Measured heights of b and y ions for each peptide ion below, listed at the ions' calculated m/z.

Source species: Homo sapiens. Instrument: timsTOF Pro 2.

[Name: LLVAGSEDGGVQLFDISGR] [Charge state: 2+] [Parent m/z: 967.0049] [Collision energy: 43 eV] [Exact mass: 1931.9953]
670.3770|999 b7+
454.3024|941 b5+
842.4254|766 b9+
785.4039|703 b8+
227.1754|659 b2+
397.2809|645 b4+
807.4359|548 y7+
541.3344|456 b6+
935.4945|451 y8+
998.5153|451 b11+
319.1725|446 y3+
1126.5739|446 b12+
899.4469|412 b10+
547.2834|407 y5+
1386.7263|388 b14+
694.3519|383 y6+
1607.7660|369 y16+
1392.6754|271 y13+
1091.5844|267 y10+
1263.6328|242 y12+
1034.5629|223 y9+
1479.7074|155 y14+
1239.6580|141 b13+

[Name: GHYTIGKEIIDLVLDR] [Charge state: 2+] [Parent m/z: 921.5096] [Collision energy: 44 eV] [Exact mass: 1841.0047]
629.3042|999 b6+
358.1510|804 b3+
615.3824|675 y5+
843.4935|629 y7+
1213.7151|629 y10+
1270.7366|629 y11+
956.5775|603 y8+
1383.8206|539 y12+
459.1987|480 b4+
502.2984|480 y4+
757.3992|428 b7+
730.4094|389 y6+
1227.6368|350 b11+
1484.8683|337 y13+
886.4418|318 b8+
1085.6201|214 y9+

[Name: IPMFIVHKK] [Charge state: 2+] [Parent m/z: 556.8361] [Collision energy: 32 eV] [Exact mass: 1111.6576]
701.4055|999 b6+
624.4191|859 y5+
771.4875|779 y6+
999.5808|759 y8+
902.5281|300 y7+

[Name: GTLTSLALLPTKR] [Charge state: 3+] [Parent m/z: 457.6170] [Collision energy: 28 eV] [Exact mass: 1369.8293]
657.4112|999 y12++
644.3614|811 b7+
727.4825|793 y6+
307.7029|787 y5++
460.2402|770 b5+
373.2082|740 b4+
272.1605|735 b3+
573.3243|564 b6+
501.3144|535 y4+
757.4454|535 b8+
614.3984|511 y5+
798.5196|405 y7+

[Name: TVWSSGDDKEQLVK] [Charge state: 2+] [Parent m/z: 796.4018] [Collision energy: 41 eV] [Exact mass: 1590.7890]
1031.5367|999 y9+
744.4614|859 y6+
474.2347|831 b4+
487.3239|761 y4+
1445.6907|747 b13+
1205.6008|650 y11+
974.5153|629 y8+
387.2027|622 b3+
359.2653|566 y3+
616.3665|517 y5+
1233.5382|426 b11+
1391.6802|405 y12+
561.2667|370 b5+
1346.6223|272 b12+
1118.5688|126 y10+

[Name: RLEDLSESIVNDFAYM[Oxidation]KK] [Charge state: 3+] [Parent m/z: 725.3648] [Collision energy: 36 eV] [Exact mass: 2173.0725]
686.3412|999 b12++
622.8208|931 y10++
566.2788|910 y9++
803.4120|899 y6+
459.7231|759 y7++
627.3461|753 b5+
422.2140|738 b7++
516.7446|738 y8++
465.7300|722 b8++
714.3781|690 b6+
656.3436|638 y5+
1371.6750|601 b12+
1043.5367|586 b9+
843.4207|570 b7+
918.4390|565 y7+
1131.5503|555 y9+
795.3939|534 b14++
1032.4819|502 y8+
585.3065|445 y4+
402.2097|434 y6++
422.2432|424 y3+
514.2620|419 b4+
730.8582|361 y12++
930.4527|361 b8+
1331.6664|356 y11+
1460.7090|324 y12+
1142.6052|99 b10+

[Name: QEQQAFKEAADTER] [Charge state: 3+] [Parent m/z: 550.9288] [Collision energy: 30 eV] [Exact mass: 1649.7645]
460.2276|999 y8++
697.3389|622 y12++
591.2733|539 y5+
405.2092|484 y3+
520.2361|480 y4+
569.2804|460 y10++
761.8602|404 y13++
791.3530|394 y7+
860.4261|373 b7+
386.1670|370 b3+
1066.5164|308 y9+
585.2627|263 b5+
662.3104|239 y6+
919.4479|239 y8+
304.1616|149 y2+
430.7167|114 b7++

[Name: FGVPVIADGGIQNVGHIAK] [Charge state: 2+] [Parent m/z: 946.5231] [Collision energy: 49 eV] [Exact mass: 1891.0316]
613.3708|999 b6+
304.1656|861 b3+
525.3143|842 y5+
866.4843|679 y8+
1093.6113|635 y11+
500.2867|572 b5+
684.4079|553 b7+
1561.8121|547 b16+
1036.5898|471 y10+
1367.7318|452 b14+
401.2183|440 b4+
738.4257|440 y7+
1268.6633|440 b13+
1392.7594|377 y14+
799.4349|358 b8+
1279.6753|339 y13+
1588.8806|339 y16+
1208.6382|327 y12+

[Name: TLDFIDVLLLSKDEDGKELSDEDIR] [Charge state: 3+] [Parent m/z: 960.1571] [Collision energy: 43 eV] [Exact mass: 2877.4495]
981.4868|999 y17++
330.1660|911 b3+
288.2030|634 y2+
590.3184|626 b5+
215.1390|622 b2+
647.2995|606 y5+
552.7802|594 y9++
859.4484|594 b15++
1038.0288|538 y18++
1201.6185|514 y21++
477.2344|485 b4+
638.8044|478 y11++
1145.0764|465 y20++
703.3257|449 y12++
924.9447|433 y16++
1275.1527|429 y22++
804.4138|413 b7+
1332.6661|401 y23++
1296.1342|373 b23++
976.4582|353 y8+
1352.6761|152 b24++
868.4026|36 y15++

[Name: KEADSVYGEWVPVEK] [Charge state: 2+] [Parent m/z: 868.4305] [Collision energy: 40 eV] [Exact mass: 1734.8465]
472.2766|999 y4+
1106.5516|592 y9+
571.3450|540 y5+
630.3093|500 b6+
1292.6521|500 y11+
1407.6791|494 y12+
1460.7056|479 b13+
1607.7588|448 y14+
531.2409|417 b5+
1165.5160|417 b10+
886.4669|412 y7+
444.2089|324 b4+
757.4243|278 y6+
1264.5845|227 b11+
1478.7162|221 y13+

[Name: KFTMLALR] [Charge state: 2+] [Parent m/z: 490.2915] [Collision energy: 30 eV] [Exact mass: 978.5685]
704.4124|999 y6+
851.4808|920 y7+
359.2401|433 y3+
472.3242|419 y4+
603.3647|233 y5+
377.2183|130 b3+